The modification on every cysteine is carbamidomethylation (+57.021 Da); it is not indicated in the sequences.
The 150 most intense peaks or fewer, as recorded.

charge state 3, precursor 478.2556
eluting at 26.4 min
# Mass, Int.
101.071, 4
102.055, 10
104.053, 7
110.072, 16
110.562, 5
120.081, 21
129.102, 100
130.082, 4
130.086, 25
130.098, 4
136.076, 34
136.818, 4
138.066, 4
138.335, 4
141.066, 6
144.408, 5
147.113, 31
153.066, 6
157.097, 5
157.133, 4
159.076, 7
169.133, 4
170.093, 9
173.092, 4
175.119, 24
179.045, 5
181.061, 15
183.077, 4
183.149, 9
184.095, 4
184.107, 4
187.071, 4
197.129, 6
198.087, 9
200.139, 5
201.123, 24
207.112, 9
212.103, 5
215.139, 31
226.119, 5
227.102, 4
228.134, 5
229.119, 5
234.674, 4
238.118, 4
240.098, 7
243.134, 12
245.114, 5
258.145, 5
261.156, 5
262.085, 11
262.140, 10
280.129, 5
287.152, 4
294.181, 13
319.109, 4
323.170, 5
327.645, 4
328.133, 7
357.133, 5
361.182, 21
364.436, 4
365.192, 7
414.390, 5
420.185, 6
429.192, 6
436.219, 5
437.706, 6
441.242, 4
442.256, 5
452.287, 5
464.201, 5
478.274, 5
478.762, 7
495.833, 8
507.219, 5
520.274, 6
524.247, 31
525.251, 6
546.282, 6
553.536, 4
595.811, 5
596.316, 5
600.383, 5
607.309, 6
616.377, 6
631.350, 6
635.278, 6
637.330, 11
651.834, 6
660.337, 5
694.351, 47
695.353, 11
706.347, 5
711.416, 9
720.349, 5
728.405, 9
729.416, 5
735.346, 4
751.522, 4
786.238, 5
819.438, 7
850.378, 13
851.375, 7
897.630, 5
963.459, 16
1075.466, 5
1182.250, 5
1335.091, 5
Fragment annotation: y1 +K (147.113), y2 +D (262.140), y6 (735.346), y7 +D (850.378), y8 +L (963.459), y9++ +K (546.282), y10++ +V (595.811), y11++ +E (660.337), b2 +LE (243.134), y1-H2O (129.102), y1-NH3 (130.086), y2-NH3 (245.114), b4-H2O (452.287), a2 (215.139), immonium E (102.055), y10++ isotope (596.316), y7 isotope (851.375)
ID: LEVKLDTEDKDK
ID confidence: high, 99%
Modified residues: none
Theoretical neutral mass: 1431.7457 Da
Mass error: -0.5 ppm
Share of listed intensity explained: 29%
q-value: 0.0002
Measured neutral mass: 1431.745 Da
Stretches of unproven order: T7-K10

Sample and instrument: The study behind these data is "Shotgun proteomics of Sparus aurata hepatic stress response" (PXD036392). The sample originates from Sparus aurata. Label-free shotgun proteomics of gilthead seabream liver to characterise the hepatic stress response. Three separate trials (overcrowding, repeated net handling with air exposure, and hypoxia) each compared a control group with a challenged group in triplicate tanks, with two fish sampled per tank. Conditions of this sample: material: liver; trial: overcrowding; time: 54 days. Protein digestion was performed with trypsin. The mass spectrometer was Q Exactive.